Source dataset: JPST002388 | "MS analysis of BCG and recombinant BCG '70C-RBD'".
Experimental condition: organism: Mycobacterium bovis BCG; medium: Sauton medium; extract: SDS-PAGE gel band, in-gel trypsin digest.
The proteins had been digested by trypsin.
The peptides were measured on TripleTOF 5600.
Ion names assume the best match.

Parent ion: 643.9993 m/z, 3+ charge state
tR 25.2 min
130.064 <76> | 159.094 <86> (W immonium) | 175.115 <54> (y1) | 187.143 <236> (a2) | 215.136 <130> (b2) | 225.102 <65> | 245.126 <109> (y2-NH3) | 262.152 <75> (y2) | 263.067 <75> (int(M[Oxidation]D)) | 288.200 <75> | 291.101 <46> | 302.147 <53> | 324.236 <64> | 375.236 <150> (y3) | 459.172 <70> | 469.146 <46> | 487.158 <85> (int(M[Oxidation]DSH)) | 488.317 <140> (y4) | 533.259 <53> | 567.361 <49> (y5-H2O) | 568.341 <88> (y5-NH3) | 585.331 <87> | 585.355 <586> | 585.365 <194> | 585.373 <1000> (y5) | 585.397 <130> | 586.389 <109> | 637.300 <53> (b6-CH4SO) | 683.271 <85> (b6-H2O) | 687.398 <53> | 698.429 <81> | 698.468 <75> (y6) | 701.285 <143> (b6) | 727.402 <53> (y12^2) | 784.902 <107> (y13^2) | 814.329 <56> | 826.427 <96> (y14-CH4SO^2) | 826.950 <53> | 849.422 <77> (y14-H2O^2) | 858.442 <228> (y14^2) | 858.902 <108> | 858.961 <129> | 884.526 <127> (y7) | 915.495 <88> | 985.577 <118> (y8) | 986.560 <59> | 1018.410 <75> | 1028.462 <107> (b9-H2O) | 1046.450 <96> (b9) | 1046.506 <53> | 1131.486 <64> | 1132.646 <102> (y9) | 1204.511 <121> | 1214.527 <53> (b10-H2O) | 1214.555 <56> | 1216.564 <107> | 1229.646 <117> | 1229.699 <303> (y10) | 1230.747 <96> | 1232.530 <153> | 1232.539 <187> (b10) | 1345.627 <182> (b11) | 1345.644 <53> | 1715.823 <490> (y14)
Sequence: TLM[Oxidation]DSHPFTWLPLLSR
Certainty: 99%
Alternatives: none
Modified residues: oxidation on M3; Elemental formula: C89H136N22O24S; Calculated mass: 1928.9819 Da; Precursor mass error: -3.0 ppm; Backbone bonds with an ion: 13 of 15; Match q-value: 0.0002; Order not fixed by the main ion series: T1-L2, S5-H6